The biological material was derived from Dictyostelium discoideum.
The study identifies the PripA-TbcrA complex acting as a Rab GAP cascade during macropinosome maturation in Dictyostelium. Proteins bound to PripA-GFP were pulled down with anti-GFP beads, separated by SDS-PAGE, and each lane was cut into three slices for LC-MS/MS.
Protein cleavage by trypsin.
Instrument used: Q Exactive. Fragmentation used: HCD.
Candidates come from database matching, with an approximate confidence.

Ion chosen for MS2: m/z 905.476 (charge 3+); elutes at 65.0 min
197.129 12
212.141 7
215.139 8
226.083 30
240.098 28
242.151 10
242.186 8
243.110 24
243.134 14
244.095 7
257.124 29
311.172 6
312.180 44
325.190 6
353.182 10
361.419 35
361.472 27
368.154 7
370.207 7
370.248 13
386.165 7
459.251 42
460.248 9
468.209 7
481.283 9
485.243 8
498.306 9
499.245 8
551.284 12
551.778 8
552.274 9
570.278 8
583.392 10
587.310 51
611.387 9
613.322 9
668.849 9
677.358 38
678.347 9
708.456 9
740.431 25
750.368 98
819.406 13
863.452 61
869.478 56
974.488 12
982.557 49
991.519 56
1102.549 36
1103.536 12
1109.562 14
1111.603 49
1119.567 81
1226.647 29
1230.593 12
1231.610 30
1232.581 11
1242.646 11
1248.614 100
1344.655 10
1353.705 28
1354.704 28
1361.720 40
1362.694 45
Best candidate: KIQQIEELENQLEQQLYQFHR, 99%
Formula: C120H188N34O38
Calculated monoisotopic mass: 2713.3824 Da
Matched intensity: 78%
Protein's organism: Dictyostelium discoideum
Termini: one end was not made by the enzyme
Ion assignments:
197.129 12 none
212.141 7 none
215.139 8 internal IE-28
226.083 30 internal EN-18
240.098 28 none
242.151 10 internal IQ
242.186 8 b2
243.110 24 internal NQ
243.134 14 internal IE
244.095 7 internal EN
257.124 29 internal QQ
311.172 6 none
312.180 44 y2
325.190 6 none
353.182 10 none
361.419 35 none
361.472 27 none
368.154 7 internal EQQ-18
370.207 7 internal IQQ
370.248 13 b3
386.165 7 internal EQQ
459.251 42 y3
460.248 9 none
468.209 7 none
481.283 9 b4-17
485.243 8 none
498.306 9 b4
499.245 8 none
551.284 12 none
551.778 8 y8-17^2
552.274 9 none
570.278 8 y4-17
583.392 10 a5
587.310 51 y4
611.387 9 b5
613.322 9 b10^2
668.849 9 b11-17^2
677.358 38 b11^2
678.347 9 none
708.456 9 none
740.431 25 b6
750.368 98 y5
819.406 13 none
863.452 61 y6
869.478 56 b7
974.488 12 y7-17
982.557 49 b8
991.519 56 y7
1102.549 36 y8-17
1103.536 12 none
1109.562 14 none
1111.603 49 b9
1119.567 81 y8
1226.647 29 none
1230.593 12 y9-18
1231.610 30 y9-17
1232.581 11 none
1242.646 11 none
1248.614 100 y9
1344.655 10 y10-17
1353.705 28 b11
1354.704 28 b11 13C
1361.720 40 y10
1362.694 45 none